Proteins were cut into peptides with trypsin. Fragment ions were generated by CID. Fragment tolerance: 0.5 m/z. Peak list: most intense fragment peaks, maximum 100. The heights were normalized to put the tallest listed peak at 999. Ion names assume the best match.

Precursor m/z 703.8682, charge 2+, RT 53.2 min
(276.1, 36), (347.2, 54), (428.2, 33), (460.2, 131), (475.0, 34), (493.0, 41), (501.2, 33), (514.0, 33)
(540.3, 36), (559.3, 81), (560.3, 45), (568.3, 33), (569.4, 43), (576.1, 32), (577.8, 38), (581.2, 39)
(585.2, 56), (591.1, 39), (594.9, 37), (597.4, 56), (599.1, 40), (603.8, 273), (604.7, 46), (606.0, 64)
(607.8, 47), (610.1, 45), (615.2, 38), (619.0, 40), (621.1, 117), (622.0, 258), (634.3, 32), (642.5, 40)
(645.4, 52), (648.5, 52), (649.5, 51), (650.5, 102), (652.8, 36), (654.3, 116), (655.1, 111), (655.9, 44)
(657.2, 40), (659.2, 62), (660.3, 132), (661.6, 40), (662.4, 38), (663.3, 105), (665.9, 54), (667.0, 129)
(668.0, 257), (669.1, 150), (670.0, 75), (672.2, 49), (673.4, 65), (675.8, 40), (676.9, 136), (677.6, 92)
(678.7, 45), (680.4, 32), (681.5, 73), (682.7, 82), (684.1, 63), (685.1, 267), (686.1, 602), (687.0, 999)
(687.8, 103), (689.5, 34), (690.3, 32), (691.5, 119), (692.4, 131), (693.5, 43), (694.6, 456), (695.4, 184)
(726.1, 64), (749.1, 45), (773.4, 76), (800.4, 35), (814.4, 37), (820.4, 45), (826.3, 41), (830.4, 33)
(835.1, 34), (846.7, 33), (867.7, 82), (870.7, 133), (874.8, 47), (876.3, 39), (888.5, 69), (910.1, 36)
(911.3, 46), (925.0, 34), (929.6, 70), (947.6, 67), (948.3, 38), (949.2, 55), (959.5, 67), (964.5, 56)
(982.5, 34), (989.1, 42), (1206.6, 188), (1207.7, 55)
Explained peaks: y2 +TR at 276.1 | y3 +A at 347.2 | y4 +L at 460.2 | y5 +V at 559.3 | y6 +T at 660.3 | y7 +I at 773.4 | y8 +D at 888.5 | y9 +A at 959.5 | y11 +SC[Carbamidomethyl] at 1206.6 | y11^2+ at 603.8 | b6 at 634.3 | y6-H2O at 642.5 | b5-H2O at 501.2 | b8-H2O at 830.4 | prec-H2O^2+ at 694.6 | y11 M+1 at 1207.7
Suggested sequence: TVSC[Carbamidomethyl]ADITVLATR
Reliability: tentative
Runners-up: TVSC[Carbamidomethyl]ADLTVLATR, tentative
Measured neutral mass: 1405.722 Da